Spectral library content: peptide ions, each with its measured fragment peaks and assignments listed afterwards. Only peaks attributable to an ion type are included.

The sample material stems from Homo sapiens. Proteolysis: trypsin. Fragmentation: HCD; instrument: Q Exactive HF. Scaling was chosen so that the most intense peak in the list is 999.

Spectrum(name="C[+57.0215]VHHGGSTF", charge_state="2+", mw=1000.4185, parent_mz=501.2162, x=[110.072, 120.081, 133.043, 161.092, 166.086, 171.076, 189.087, 195.088, 232.112, 247.130, 249.123, 252.110, 260.106, 267.134, 275.125, 296.126, 324.637, 339.142, 359.148, 368.152, 379.155, 389.168, 397.165, 409.672, 506.229, 534.224, 591.246, 605.267, 620.273, 648.267, 707.303, 717.289, 735.300, 742.328, 818.336], abundance=[288, 999, 172, 37, 696, 65, 44, 74, 559, 40, 65, 47, 52, 179, 215, 47, 167, 41, 177, 84, 57, 49, 303, 52, 99, 133, 58, 63, 36, 213, 59, 204, 93, 52, 86], ion=["imm. H", "imm. F", "a1", "internal ST-28", "y1", "internal ST-18", "internal ST", "internal HG", "a2", "internal HH-28", "y2-18", "internal HGG", "b2", "y2", "internal HH", "b5^2", "b6^2", "internal HGGS", "b7-18^2", "b7^2", "b3-18", "internal HHGG", "b3", "b8-18^2", "a4", "b4", "b5", "y6", "a6", "b6", "a7", "b7-18", "b7", "y7", "b8-18"])
Confidence: secure, 99%

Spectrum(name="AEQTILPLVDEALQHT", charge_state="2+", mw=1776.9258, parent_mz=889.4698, x=[101.071, 110.072, 173.092, 183.150, 185.129, 197.129, 201.087, 211.145, 212.103, 215.139, 230.114, 239.114, 240.098, 257.124, 258.108, 310.212, 314.172, 316.113, 325.186, 329.146, 343.197, 367.172, 368.156, 412.183, 425.240, 430.194, 498.263, 515.283, 525.267, 543.278, 554.283, 569.303, 625.321, 638.349, 698.348, 813.373, 1104.568, 1122.578, 1217.645, 1235.662], abundance=[337, 137, 156, 61, 84, 56, 296, 240, 524, 69, 148, 83, 68, 243, 190, 184, 53, 129, 61, 430, 82, 59, 68, 839, 185, 479, 218, 84, 565, 233, 132, 68, 198, 83, 76, 78, 59, 999, 72, 410], ion=["imm. Q", "imm. H", "a2", "internal LP-28", "internal AL", "internal TI-18", "b2", "internal LP", "internal QT-18", "internal TI", "internal QT", "y2-18", "internal EQ-18", "y2", "internal EQ", "internal PLV", "internal EAL", "internal DEA", "internal QTI-18", "b3", "internal QTI", "y3-18", "y3-17", "b4-18", "internal PLVD", "b4", "y4", "a5", "b5-18", "b5", "internal PLVDE", "y5", "internal PLVDEA", "b6-18", "y6", "y7", "y10-18", "y10", "y11-18", "y11"])
Confidence: secure, 99%

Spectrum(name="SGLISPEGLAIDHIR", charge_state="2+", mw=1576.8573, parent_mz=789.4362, x=[157.098, 173.129, 175.119, 183.113, 185.092, 201.124, 227.103, 229.118, 230.150, 258.145, 282.144, 284.124, 300.155, 314.207, 343.234, 371.230, 425.263, 458.258, 540.288, 560.811, 604.323, 653.373, 724.410, 837.500, 894.516, 1023.552, 1102.608, 1103.584, 1120.613, 1207.645, 1320.724], abundance=[46, 131, 186, 39, 54, 362, 129, 148, 134, 877, 38, 62, 41, 41, 162, 77, 502, 37, 148, 205, 124, 124, 272, 42, 343, 179, 50, 49, 999, 610, 64], ion=["internal SP-28", "internal IS-28", "y1", "internal IS-18", "internal SP", "internal IS", "internal PE", "internal ID", "a3", "b3", "internal EGL-18", "internal PEG", "internal EGL", "internal LIS", "a4", "b4", "y3", "b5", "y4", "y10^2", "y11^2", "y5", "y6", "y7", "y8", "y9", "y10-18", "y10-17", "y10", "y11", "y12"])
Confidence: secure, 99%